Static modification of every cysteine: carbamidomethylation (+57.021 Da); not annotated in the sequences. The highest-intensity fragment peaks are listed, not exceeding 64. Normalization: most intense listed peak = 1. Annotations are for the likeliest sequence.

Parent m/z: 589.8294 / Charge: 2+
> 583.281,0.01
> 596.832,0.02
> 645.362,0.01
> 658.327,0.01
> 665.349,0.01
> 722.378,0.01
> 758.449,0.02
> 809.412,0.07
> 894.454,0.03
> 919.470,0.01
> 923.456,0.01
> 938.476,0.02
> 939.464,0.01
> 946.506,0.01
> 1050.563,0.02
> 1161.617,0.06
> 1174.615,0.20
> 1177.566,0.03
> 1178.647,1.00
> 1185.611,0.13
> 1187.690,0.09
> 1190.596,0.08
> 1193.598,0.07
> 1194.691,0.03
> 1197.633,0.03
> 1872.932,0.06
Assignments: 722.378 y6, 809.412 y7 +S, 1050.563 y9 +LQ, 919.470 y8-18, 1178.647 prec
Putative IDs: {"KLQSFAVTER": "good"}
Modified residues: none | Chemical formula: C52H87N15O16 | Calculated mass: 1177.6455 Da | Error: -1.1 ppm | Protein: Centrosomal protein of 135 kDa (Cep135, Q6P5D4) | Taxon: Mus musculus | Precursor neutral mass: 1177.644 Da

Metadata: Sample origin: Mus musculus. Proteins lysed in SDS/urea, reduced with TCEP, alkylated with iodoacetamide, digested on S-Trap micro columns with trypsin/Lys-C, desalted on C18 SPE; LC-MS/MS on timsTOF Pro 2; replicate 1 in one batch, replicates 2-3 in a second batch. The protein sample was treated with trypsin for digestion. Run on timsTOF Pro 2. Processing: isotope clusters collapsed and converted to charge 1; other peaks left as measured.